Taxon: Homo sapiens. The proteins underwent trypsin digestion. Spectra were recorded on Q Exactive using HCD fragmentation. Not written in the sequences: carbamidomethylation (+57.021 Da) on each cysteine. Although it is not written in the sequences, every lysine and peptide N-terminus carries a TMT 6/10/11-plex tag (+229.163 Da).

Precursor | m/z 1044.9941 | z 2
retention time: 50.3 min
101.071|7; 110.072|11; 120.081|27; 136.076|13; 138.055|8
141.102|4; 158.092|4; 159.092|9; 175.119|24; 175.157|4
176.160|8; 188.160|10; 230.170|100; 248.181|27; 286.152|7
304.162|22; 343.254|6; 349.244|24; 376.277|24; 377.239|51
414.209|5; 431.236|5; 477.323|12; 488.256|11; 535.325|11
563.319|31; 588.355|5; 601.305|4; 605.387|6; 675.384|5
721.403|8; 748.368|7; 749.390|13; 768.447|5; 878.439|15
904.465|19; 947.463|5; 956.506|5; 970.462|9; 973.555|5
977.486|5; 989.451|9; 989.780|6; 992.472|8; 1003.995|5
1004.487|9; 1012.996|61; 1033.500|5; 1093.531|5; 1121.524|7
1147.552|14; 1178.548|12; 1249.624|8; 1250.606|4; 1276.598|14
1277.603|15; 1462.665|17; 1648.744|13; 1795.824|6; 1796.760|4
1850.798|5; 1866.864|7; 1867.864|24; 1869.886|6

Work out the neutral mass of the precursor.
Computed: 2087.974 Da. Method: (m/z − 1.00728) × 2.

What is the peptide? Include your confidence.
FWWENEGVFSM[Oxidation]QQR
Match confidence: 0.99

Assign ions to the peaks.
y1 +R 175.119
y3 +QQ 431.236
b1 +F 377.239
b2 +W 563.319
b3 +W 749.390
b4 +E 878.439
b6 +NE 1121.524
b7 +G 1178.548
b8 +V 1277.603
y1-NH3 158.092
y2-NH3 286.152
y3-NH3 414.209
y5-CH4SO 601.305
y6-CH4SO 748.368
y8-CH4SO 904.465
y9-CH4SO 1033.500
y10-CH4SO 1147.552
y11-CH4SO 1276.598
y12-CH4SO 1462.665
y13-CH4SO 1648.744
a1 349.244
a2 535.325
a3 721.403
a6 1093.531
a8 1249.624
parent-CH4SO²⁺ 1012.996
immonium Q 101.071
immonium F 120.081
immonium W 159.092
whole tag 230.170

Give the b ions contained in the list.
b1, b2, b3, b4, b6, b7 and b8.